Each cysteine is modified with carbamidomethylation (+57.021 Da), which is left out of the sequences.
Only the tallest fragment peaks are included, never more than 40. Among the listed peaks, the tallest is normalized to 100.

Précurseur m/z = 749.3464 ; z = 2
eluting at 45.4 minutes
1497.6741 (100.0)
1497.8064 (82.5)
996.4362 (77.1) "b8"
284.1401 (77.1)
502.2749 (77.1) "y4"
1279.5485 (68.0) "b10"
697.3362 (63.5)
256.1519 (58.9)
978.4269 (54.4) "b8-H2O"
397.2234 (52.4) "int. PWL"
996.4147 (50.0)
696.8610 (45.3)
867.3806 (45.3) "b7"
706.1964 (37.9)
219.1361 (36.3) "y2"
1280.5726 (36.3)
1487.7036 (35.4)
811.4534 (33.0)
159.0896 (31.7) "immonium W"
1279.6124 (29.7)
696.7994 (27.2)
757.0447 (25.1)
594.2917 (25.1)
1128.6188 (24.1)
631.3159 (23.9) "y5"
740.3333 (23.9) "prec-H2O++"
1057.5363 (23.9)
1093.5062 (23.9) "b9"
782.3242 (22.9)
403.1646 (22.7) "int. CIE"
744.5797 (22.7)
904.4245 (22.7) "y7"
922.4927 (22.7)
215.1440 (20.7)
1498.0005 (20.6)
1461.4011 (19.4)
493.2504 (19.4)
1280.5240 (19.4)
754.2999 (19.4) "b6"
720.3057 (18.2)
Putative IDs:
#1 TLYDTCIEPWLS | confident
PTMs: only the fixed ones | Elemental formula: C68H100N14O22S | Calculated monoisotopic mass: 1496.6857 Da | Explained intensity: 38% | Backbone bonds with an ion: 6 of 11 | Protein: Lysosomal thioesterase PPT2 (Ppt2, O35448) | Protein positions: 291-302 | Neutral mass: 1496.678 Da

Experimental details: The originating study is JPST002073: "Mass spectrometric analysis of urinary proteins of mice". The sample was obtained from Mus musculus. Enzyme: trypsin. The instrument used was TripleTOF 5600.